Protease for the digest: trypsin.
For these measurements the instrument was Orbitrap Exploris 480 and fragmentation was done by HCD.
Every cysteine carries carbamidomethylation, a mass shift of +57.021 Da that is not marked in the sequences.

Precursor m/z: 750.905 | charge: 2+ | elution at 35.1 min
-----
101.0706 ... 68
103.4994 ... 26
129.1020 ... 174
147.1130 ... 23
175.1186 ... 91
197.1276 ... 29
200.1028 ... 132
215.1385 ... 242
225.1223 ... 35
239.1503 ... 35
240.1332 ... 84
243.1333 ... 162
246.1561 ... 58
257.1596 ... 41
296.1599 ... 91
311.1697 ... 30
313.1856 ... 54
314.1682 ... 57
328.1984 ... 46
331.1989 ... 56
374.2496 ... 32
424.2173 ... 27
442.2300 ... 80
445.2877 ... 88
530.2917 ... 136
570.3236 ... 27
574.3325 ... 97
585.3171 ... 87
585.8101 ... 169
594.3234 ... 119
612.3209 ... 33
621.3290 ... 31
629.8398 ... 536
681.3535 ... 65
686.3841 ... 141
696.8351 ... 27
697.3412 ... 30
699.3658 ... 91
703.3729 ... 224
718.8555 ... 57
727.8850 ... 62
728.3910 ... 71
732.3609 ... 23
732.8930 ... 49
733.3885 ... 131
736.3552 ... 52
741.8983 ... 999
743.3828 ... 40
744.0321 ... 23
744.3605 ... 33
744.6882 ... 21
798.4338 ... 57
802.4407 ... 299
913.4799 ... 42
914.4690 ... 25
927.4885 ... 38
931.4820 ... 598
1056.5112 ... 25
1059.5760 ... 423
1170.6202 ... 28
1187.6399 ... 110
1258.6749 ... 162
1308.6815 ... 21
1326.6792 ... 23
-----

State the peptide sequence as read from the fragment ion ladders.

From precursor m/z 750.905 and charge 2+, the neutral mass comes to 1499.795 Da.

y series | from C-terminus | start H2O + H+ (19.018):
y1 175.1186: +156.1008 = R
y2 246.1561: +71.0375 = A
y3 374.2496: +128.0935 = K
y4 445.2877: +71.0381 = A
y5 574.3325: +129.0448 = E
y6 703.3729: +129.0404 = E
y7 802.4407: +99.0678 = V
y8 931.4820: +129.0413 = E
y9 1059.5760: +128.0940 = K
y10 1187.6399: +128.0639 = Q
y11 1258.6749: +71.0350 = A
From the last y ion up to MH+: 242.13 = a gap that could be E + L/I, or K + N

b series, reading in from the N-terminus, initial value a proton (1.007):
b2 243.1333: +242.1260 = a gap that could be E + L/I, or K + N
b3 314.1682: +71.0349 = A
b4 442.2300: +128.0618 = Q
b5 570.3236: +128.0936 = K
b6 699.3658: +129.0422 = E
b7 798.4338: +99.0680 = V
b9 1056.5112: +258.0774 = maybe E + E
b? 1326.6792: +270.1680 = an unread stretch
Between the last b ion and the whole peptide (MH+ - H2O): 156.11 = R

The steps fix [242.1260]AQKEVEEAKAR, where a mass stands for residues that they leave open.

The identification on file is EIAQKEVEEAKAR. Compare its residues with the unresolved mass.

Gap 242.1260 -> EI (242.127)
Peptide mass: 1499.794 Da (calculated).

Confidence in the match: 0.99
Labelled peaks: 175.1186 (y1); 246.1561 (y2); 374.2496 (y3); 445.2877 (y4); 574.3325 (y5); 703.3729 (y6); 802.4407 (y7); 931.4820 (y8); 1059.5760 (y9); 530.2917 (y9^2); 1187.6399 (y10); 594.3234 (y10^2); 1258.6749 (y11); 629.8398 (y11^2); 686.3841 (y12^2); 243.1333 (b2); 314.1682 (b3); 442.2300 (b4); 570.3236 (b5); 699.3658 (b6); 798.4338 (b7); 1056.5112 (b9); 1326.6792 (b12); 913.4799 (y8-H2O); 1170.6202 (y10-NH3); 585.3171 (y10-H2O^2); 585.8101 (y10-NH3^2); 621.3290 (y11-NH3^2); 225.1223 (b2-H2O); 296.1599 (b3-H2O); 424.2173 (b4-H2O); 681.3535 (b6-H2O); 1308.6815 (b12-H2O); 215.1385 (a2); 741.8983 (parent-H2O^2); 200.1028 (internal AQ); 257.1596 (internal QK); 313.1856 (internal IAQ); 328.1984 (internal AQK); 101.0706 (imm(Q))